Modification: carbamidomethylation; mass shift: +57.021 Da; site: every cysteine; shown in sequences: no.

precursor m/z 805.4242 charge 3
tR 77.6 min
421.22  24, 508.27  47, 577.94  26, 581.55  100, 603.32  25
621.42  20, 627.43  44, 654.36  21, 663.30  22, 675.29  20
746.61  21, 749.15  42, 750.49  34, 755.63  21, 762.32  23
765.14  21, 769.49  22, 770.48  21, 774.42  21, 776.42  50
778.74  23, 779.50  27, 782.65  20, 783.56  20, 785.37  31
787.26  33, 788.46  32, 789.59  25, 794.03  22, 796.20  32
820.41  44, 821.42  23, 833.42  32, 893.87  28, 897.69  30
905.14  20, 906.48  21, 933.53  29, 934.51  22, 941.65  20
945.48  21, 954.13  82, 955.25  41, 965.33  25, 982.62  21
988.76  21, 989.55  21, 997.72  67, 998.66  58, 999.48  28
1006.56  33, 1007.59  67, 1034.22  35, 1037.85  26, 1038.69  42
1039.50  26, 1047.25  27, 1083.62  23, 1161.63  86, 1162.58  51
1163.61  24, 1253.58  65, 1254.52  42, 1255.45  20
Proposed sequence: TFVAGDGKSYQVPMLAQLSVFR
Confidence: confident
Alternative assignments: n/a
Molecular formula: C110H172N28O31S | Calculated mass: 2413.2464 Da | Matched intensity: 47% | Cleavages seen: 11 of 21 | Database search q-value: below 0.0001 | Protein: Glia-derived nexin (Serpine2, Q07235) | Location: 206-227 | Organism: Mus musculus
Annotated peaks: {"421.22": "y(3)", "508.27": "y(4)", "577.94": "b(11) 2+", "581.55": "y(10) 2+", "603.32": "y(5)-H2O", "621.42": "y(5)", "627.43": "b(12) 2+", "776.42": "y(13) 2+ or b(8)", "820.41": "y(7)", "821.42": "y(7) isotope", "833.42": "b(16) 2+", "897.69": "b(17) 2+", "933.53": "y(8)", "934.51": "y(8) isotope", "954.13": "b(18) 2+", "997.72": "b(19) 2+", "1034.22": "y(19) 2+", "1047.25": "b(20) 2+", "1083.62": "y(20) 2+", "1161.63": "y(10)", "1162.58": "y(10) isotope", "1253.58": "b(12)", "1254.52": "b(12) isotope"}

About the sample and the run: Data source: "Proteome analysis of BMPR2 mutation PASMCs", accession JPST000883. Origin (species): Mus musculus. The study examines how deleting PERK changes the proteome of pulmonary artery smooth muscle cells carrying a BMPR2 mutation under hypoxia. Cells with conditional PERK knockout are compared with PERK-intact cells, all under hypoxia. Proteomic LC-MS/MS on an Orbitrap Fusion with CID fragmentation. The sample: material: pulmonary artery smooth muscle cells; genotype: BMPR2 mutant, PERK conditional knockout; treatment: hypoxia. Digestion: trypsin. What were the spectra measured on? Orbitrap Fusion ETD. The fragment scans are low resolution (about ±0.5 m/z).